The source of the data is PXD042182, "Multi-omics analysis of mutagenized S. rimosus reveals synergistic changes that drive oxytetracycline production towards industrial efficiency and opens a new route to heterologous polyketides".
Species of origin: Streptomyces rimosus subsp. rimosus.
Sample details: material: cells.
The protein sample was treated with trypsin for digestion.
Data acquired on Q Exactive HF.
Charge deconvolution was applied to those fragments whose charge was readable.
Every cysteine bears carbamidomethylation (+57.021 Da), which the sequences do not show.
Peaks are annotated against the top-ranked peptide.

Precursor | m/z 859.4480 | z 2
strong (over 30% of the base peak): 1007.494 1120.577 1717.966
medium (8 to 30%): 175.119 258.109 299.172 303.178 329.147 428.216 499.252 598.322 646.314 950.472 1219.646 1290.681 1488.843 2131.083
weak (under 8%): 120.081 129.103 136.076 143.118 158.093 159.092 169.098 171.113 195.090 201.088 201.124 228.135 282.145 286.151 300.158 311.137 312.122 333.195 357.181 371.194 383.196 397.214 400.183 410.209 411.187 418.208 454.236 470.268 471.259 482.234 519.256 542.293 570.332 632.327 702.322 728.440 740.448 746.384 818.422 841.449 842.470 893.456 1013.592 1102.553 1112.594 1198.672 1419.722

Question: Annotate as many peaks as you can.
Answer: y1 +R 175.119, y2 +Q 303.178, y3 +D 418.208, y4 +T 519.256, y6 +VQ 746.384, y7 +F 893.456, y8 +G 950.472, y9 +G 1007.494, y10 +I 1120.577, y11 +V 1219.646, y12 +A 1290.681, y13 +E 1419.722, b2 +AV 171.113, b3 +Q 299.172, b4 +E 428.216, b5 +A 499.252, b6 +V 598.322, y1-NH3 158.093, y2-NH3 286.151, b3-NH3 282.145, b4-H2O 410.209, b4-NH3 411.187, a2 143.118, a5 471.259, int(EA) 201.088, int(VQ) 228.135, int(QE) 258.109, int(EAV) 300.158, int(QEA-H2O) 311.137, int(QEA) 329.147, int(VQE) 357.181, imm. F 120.081

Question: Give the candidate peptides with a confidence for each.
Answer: AVQEAVIGGFVQTDQR
How sure: firm, 99%

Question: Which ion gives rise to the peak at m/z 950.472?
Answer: At m/z 950.472 the ion is y8, which denotes the last 8 residues (GFVQTDQR), charge 1+.